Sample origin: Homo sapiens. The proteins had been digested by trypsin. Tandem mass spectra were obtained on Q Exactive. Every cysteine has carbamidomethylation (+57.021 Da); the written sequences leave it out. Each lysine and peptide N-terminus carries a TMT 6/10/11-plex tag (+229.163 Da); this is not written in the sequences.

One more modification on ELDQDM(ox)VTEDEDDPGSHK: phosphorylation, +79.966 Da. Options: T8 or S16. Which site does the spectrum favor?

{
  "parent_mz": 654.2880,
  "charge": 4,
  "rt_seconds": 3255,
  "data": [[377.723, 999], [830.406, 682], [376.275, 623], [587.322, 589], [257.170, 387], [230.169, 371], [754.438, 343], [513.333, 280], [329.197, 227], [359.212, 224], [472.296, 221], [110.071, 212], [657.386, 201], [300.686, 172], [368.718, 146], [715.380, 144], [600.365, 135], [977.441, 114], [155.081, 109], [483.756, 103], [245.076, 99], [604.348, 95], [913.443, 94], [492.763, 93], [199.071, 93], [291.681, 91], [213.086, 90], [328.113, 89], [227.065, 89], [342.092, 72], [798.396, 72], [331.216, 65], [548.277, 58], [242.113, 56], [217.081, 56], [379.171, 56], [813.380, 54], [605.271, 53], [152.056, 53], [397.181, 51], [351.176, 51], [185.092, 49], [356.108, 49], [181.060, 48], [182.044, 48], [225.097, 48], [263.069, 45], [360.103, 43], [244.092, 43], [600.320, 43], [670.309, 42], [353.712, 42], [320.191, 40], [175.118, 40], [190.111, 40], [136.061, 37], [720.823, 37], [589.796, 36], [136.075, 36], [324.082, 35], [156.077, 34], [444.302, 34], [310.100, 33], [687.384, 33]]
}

T8 fits y4++ at 329.197, y5++ at 377.723 and y5 at 754.438; the alternative, S16, fails to. Modification site T8, peptide ELDQDM(ox)VT(ph)EDEDDPGSHK.

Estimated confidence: 99%
Fragment ions:
| m/z | ion |
|---|---|
| 110.071 | imm H |
| 155.081 | PG internal |
| 185.092 | DP-CO internal |
| 213.086 | DP internal |
| 217.081 | ED-CO internal |
| 225.097 | SH internal |
| 227.065 | ED-H2O internal |
| 230.169 | whole tag |
| 242.113 | PGS internal |
| 244.092 | DQ internal |
| 245.076 | ED internal |
| 257.170 | y2++ |
| 263.069 | DM(ox) internal |
| 291.681 | y3-H2O++ |
| 300.686 | y3++ |
| 320.191 | y4-H2O++ |
| 328.113 | DDP internal |
| 329.197 | y4++ |
| 331.216 | a1 |
| 342.092 | DED-H2O internal |
| 359.212 | b1 |
| 360.103 | DED internal |
| 368.718 | y5-H2O++ |
| 376.275 | y1 |
| 377.723 | y5++ |
| 379.171 | PGSH internal |
| 444.302 | a2 |
| 472.296 | b2 |
| 513.333 | y2 |
| 587.322 | b3 |
| 600.365 | y3 |
| 657.386 | y4 |
| 687.384 | a4 |
| 715.380 | b4 |
| 720.823 | y11-H3PO4++ |
| 754.438 | y5 |
| 813.380 | b5-NH3 |
| 830.406 | b5 |
| 913.443 | b6-CH4SO |
| 977.441 | b6 |